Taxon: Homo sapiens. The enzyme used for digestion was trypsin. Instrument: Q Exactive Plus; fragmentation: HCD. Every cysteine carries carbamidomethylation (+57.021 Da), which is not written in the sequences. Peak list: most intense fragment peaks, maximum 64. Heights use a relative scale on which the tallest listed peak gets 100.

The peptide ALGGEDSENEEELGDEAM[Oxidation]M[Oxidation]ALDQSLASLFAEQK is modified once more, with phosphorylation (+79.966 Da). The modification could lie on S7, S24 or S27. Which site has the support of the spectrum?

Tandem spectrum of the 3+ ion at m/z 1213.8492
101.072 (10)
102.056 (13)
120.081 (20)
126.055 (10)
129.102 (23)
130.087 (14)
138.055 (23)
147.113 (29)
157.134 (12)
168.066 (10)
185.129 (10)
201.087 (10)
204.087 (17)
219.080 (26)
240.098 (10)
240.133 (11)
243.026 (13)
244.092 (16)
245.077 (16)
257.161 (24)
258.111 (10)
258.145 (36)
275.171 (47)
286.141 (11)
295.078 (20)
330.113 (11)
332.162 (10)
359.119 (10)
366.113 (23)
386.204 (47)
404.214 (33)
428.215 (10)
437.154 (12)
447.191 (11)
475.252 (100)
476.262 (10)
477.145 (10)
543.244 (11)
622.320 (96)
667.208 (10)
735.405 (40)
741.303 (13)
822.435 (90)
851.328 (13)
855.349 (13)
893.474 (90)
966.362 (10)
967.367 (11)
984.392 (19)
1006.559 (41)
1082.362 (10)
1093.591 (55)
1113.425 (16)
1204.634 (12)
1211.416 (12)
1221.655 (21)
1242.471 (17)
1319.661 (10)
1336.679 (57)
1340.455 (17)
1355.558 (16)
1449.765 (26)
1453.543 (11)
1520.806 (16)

Supporting ion data: y10 at 1093.591, y12 at 1336.679 and y13 at 1449.765. Fit: S7, not S24. The evidence from y7 at 822.435, y8 at 893.474 and y12 at 1336.679 fits S7 and not S27. The modification is assigned to S7: ALGGEDS[Phospho]ENEEELGDEAM[Oxidation]M[Oxidation]ALDQSLASLFAEQK.

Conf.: 99%
Ion assignments:
y1 +K 147.113
y2 +Q 275.171
y3 +E 404.214
y4 +A 475.252
y5 +F 622.320
y6 +L 735.405
y7 +S 822.435
y8 +A 893.474
y9 +L 1006.559
y10 +S 1093.591
y11 +Q 1221.655
y12 +D 1336.679
y13 +L 1449.765
y14 +A 1520.806
b2 +AL 185.129
b5 +GGE 428.215
b6 +D 543.244
b10 1082.362
b11 +E 1211.416
b12 +E 1340.455
b13 +L 1453.543
y1-H2O 129.102
y1-NH3 130.087
y2-H2O 257.161
y2-NH3 258.145
y3-H2O 386.204
y11-NH3 1204.634
y12-NH3 1319.661
b8-H3PO4 741.303
b9-H3PO4 855.349
b10-H3PO4 984.392
b11-H3PO4 1113.425
b12-H3PO4 1242.471
b13-H3PO4 1355.558
a2 157.134
int EA 201.087
int AM[Oxidation] 219.080
int EQ-H2O 240.098
int EN 244.092
int ED 245.077
int EQ 258.111
int LGD 286.141
int M[Oxidation]M[Oxidation] 295.078
int M[Oxidation]AL 332.162
int GGED 359.119
int AM[Oxidation]M[Oxidation]A 437.154
int M[Oxidation]ALD 447.191
Imm-Q 101.072
Imm-E 102.056
Imm-F 120.081